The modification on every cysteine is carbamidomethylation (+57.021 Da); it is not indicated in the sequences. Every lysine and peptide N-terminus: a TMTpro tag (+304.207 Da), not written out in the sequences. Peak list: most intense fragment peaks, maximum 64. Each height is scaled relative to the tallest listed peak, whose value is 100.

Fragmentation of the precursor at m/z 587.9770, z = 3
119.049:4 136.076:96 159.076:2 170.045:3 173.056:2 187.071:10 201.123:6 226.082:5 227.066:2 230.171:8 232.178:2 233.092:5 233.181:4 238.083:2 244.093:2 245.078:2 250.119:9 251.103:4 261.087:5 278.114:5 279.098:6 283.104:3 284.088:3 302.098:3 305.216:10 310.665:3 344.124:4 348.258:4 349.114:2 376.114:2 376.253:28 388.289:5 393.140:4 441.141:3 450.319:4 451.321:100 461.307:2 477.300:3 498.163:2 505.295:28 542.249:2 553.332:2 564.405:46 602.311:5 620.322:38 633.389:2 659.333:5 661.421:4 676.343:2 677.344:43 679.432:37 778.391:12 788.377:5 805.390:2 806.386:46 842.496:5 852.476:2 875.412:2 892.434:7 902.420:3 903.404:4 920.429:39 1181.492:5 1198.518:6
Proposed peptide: AEDGENYDIK
Estimated probability: 99%
Modified residues: only the fixed ones | Molecular formula: C64[13C]14H122N14[15N]4O27 | Calculated monoisotopic mass: 1760.9078 Da | Precursor error: +0.8 ppm | Explained intensity: 89% | Cleavages seen: 9 of 9 | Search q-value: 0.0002 | Source protein: Tubulin-specific chaperone A (TBCA, O75347) | Location: 42-51 | Species: Homo sapiens | Precursor neutral mass: 1760.909 Da
Peak annotations: y1 +K (451.32) | y2 +I (564.41) | y3 +D (679.43) | y4 +Y (842.50) | b1 +A (376.25) | b2 +E (505.30) | b3 +D (620.32) | b4 +G (677.34) | b5 +E (806.39) | b6 +N (920.43) | b8 +YD (1198.52) | y3-H2O (661.42) | b3-H2O (602.31) | b4-H2O (659.33) | b5-H2O (788.38) | b6-H2O (902.42) | b6-NH3 (903.40) | b8-NH3 (1181.49) | a1 (348.26) | a2 (477.30) | a5 (778.39) | a6 (892.43) | int. GE-CO (159.08) | int. DG (173.06) | int. GE (187.07) | int. EN-H2O (226.08) | int. ED-H2O (227.07) | int. EN (244.09) | int. ED (245.08) | int. NY-CO (250.12) | int. YD-CO (251.10) | int. NY (278.11) | int. YD (279.10) | int. EDG-H2O (284.09) | int. EDG (302.10) | int. NYD (393.14) | Imm-Y (136.08) | cleaved tag (305.22)

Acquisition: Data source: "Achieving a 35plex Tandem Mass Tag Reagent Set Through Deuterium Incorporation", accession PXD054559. Source species: Homo sapiens. Experimental condition: material: cells. Digestion: trypsin. MS2 fragmentation method: HCD.